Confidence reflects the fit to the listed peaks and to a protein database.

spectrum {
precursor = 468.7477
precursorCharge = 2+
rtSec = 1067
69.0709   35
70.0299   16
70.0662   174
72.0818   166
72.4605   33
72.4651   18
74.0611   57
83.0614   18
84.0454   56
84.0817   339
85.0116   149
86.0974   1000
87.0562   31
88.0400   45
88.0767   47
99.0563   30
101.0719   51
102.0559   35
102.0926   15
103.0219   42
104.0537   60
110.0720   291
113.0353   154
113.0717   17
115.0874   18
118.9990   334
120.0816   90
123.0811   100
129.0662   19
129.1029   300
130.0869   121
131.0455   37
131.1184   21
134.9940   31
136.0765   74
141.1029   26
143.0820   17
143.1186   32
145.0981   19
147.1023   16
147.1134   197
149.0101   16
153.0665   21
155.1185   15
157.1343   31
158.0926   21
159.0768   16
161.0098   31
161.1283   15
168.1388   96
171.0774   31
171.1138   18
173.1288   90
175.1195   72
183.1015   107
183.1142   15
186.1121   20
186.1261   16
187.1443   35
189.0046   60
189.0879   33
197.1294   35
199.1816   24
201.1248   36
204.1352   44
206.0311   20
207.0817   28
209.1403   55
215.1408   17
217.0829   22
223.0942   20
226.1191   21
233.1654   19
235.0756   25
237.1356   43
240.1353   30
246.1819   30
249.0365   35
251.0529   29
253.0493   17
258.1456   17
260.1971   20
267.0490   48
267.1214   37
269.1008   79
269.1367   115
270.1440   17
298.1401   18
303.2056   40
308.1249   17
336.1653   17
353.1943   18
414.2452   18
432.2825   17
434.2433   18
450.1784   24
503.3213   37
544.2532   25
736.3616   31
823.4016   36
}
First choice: ISGGTSMVGK
How sure: 99%
Alternatives: none in contention
Modified residues: none; Theoretical neutral mass: 935.4746 Da; Mass error: +6.6 ppm; Explained intensity: 42%; Bond coverage: 7 of 9; Protein: 3-hydroxy-5-phosphonooxypentane-2,4-dione thiolase (fba, Q1Q2R8); Taxon: Kuenenia stuttgartiensis
Fragment ions: 72.0818 immonium V, 74.0611 immonium T, 84.0817 immonium K-NH3, 86.0974 immonium L/I, 104.0537 immonium M, 129.1029 y1-H2O, 130.0869 y1-NH3, 147.1134 y1, 173.1288 a2, 183.1142 b2-H2O, 186.1261 y2-H2O, 201.1248 b2, 204.1352 y2, 240.1353 b3-H2O, 258.1456 b3, 303.2056 y3, 434.2433 y4, 736.3616 y8, 823.4016 y9

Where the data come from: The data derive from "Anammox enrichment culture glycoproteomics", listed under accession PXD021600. Species in the dataset: Candidatus Kuenenia stuttgartensis and Candidatus Brocadia sapporoensis. Experimental condition: material: enrichment culture biomass. Digestion enzyme: trypsin. Instrument and fragmentation method: Q Exactive, HCD.